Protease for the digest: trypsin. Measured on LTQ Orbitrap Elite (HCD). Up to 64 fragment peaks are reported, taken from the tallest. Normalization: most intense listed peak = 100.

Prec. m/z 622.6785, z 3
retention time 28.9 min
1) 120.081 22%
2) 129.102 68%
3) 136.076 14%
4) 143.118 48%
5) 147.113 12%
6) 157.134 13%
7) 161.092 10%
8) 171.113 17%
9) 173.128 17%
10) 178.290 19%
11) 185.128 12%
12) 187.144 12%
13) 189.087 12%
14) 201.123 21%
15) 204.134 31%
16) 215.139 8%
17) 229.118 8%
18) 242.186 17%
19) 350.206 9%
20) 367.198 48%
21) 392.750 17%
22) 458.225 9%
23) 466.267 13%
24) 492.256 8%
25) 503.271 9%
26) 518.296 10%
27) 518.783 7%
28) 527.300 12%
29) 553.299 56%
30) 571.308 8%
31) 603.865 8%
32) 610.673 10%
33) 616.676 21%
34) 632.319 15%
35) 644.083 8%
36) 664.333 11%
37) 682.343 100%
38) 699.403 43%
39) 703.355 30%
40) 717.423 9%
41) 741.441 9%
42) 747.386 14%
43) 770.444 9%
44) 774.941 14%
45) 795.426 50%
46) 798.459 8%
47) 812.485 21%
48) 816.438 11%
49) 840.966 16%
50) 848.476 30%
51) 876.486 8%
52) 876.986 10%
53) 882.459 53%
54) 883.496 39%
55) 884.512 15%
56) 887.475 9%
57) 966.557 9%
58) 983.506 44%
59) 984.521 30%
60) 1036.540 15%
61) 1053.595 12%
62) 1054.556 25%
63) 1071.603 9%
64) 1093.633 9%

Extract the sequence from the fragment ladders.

Given a precursor m/z of 622.6785 and a charge of 3+, the neutral mass equals 1865.014 Da.

y-ion series, C-terminus onward, starting at 19.018 (water plus a proton):
y1 147.113: +128.095 = K
y2 204.134: +57.021 = G
y3 367.198: +163.064 = Y
y4 466.267: +99.069 = V
y5 553.299: +87.032 = S
y6 682.343: +129.044 = E
y7 795.426: +113.083 = L/I
y8 882.459: +87.033 = S
y9 983.506: +101.047 = T
From the end of the y ladder to the whole peptide (MH+): 882.51 = residues not identified by this step

b series, N-terminal residue first, counted from a proton (1.007):
b2 242.186: +241.179 = a gap that could be K + L/I
b? 699.403: +457.217 = residues not identified by this step
b? 812.485: +113.082 = L/I
b? 1071.603: +259.118 = a gap that could be C(+57.02) + V, or K + M, or M + Q

Between the cleavages of b 812.485 and y 983.506, by the precursor mass: 71.04 = A

Putting the steps together: (241.179 Da)(457.217 Da)LATSLESVYGK. This is not a full sequence. Read L as L or I.

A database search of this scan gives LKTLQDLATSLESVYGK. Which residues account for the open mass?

241.179 Da is LK, whose residues add up to 241.179.
457.217 Da is TLQD, whose residues add up to 457.217.
Its calculated mass is 1865.015 Da, and the precursor gives 1865.014.

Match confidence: secure
Peaks accounted for:
y(1)-H2O: 129.102
imm Y: 136.076
y(1): 147.113
int LA-CO: 157.134
int TS-CO: 161.092
int SL-CO: 173.128
int LA: 185.128
int TL-CO: 187.144
int TS: 189.087
int SL: 201.123
y(2): 204.134
int TL: 215.139
int DL: 229.118
b(2): 242.186
b(6)(2+): 350.206
y(3): 367.198
int TLQD: 458.225
y(4): 466.267
y(9)(2+): 492.256
b(10)-H2O(2+): 527.300
y(5): 553.299
precursor-H2O(3+): 616.676
y(6)-H2O: 664.333
y(6): 682.343
b(6): 699.403
y(7): 795.426
b(7): 812.485
y(8): 882.459
b(9)-H2O: 966.557
y(9): 983.506
y(10)-H2O: 1036.540
b(10)-H2O: 1053.595
b(10): 1071.603
Likely interfering peptide: AVC[+57.0215]MLSNTTAIAEAWAR, 3+, precursor 622.31. Ions: b(2) 171.113, y(4) 503.271, y(5) 632.319, y(6) 703.355, y(7) 816.438, y(8) 887.475